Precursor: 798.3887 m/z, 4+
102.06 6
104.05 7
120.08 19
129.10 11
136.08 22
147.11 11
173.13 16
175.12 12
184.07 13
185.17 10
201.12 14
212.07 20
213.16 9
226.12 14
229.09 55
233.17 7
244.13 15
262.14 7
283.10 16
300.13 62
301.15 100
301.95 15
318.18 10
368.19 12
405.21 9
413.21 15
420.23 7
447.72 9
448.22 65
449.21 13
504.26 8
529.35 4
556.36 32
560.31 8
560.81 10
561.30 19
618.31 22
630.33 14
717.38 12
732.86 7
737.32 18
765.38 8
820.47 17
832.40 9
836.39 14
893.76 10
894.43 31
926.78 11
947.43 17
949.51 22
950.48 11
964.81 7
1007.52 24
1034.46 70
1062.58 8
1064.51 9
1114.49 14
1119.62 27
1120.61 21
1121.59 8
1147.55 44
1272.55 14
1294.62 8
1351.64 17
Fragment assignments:
- 175.12: y1 +R
- 556.36: y5
- 820.47: y7 +TY
- 949.51: y8 +E
- 1062.58: y9 +L
- 1119.62: y10 +G
- 560.31: y10++
- 893.76: y23+++
- 926.78: y24+++ +V
- 229.09: b2 +NN
- 300.13: b3 +A
- 413.21: b4 +I
- 212.07: b2-NH3
- 283.10: b3-NH3
- 102.06: immonium E
- 104.05: immonium M
- 120.08: immonium F
- 136.08: immonium Y
Sequence: NNAIVC[+57.0215]N[+0.9840]IGHFDNEIDMLGLETYPGVKR, 0.35; NNAIVC[+57.0215]NIGHFDN[+0.9840]EIDMLGLETYPGVKR, 0.35; NNAIVC[+57.0215]NIGHFDNEIDMLGLETYPGVKR isolated at M+1, 0.10

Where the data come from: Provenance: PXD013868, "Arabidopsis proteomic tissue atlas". The sample material stems from Arabidopsis thaliana. Experimental condition: strain: Columbia-0; genotype: wild type. Digestion of the proteins employed trypsin. MS/MS on Q Exactive HF, fragmentation by HCD.